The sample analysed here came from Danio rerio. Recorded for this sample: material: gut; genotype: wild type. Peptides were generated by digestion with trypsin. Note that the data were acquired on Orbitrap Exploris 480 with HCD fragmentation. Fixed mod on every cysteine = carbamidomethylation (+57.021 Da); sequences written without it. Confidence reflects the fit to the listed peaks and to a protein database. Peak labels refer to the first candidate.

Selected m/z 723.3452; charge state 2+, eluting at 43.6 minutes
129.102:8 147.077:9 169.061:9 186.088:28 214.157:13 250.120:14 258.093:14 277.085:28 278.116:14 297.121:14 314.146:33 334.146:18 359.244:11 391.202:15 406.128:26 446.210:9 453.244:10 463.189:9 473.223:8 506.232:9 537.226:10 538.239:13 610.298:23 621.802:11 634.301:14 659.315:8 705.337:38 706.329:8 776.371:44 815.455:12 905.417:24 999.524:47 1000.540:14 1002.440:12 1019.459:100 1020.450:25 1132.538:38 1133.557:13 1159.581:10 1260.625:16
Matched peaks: b2-NH3 = 169.061, b2 = 186.088, b3-NH3 = 297.121, b3 = 314.146, y3 = 359.244, y11-H2O++ = 621.802, y5 = 634.301, y6 = 705.337, y7 = 776.371, y8 = 905.417, y9-NH3 = 1002.440, y9 = 1019.459, y10 = 1132.538, y11 = 1260.625
Proposed peptide: GQQINEAACDLAR (prob. 0.99)
Modifications: only the fixed ones
Elemental formula: C57H96N20O22S
Calculated mass: 1444.6729 Da
Precursor mass error: +2.1 ppm
Bonds covered: 8 of 12
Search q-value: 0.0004
From protein: Betaine--homocysteine S-methyltransferase 1 (bhmt, Q32LQ4)
Protein positions: 91-103
Organism: Danio rerio
Precursor neutral mass: 1444.676 Da
Termini: one end was not made by the enzyme
Stretches of unproven order: G1-Q2, C9-D10, L11-R13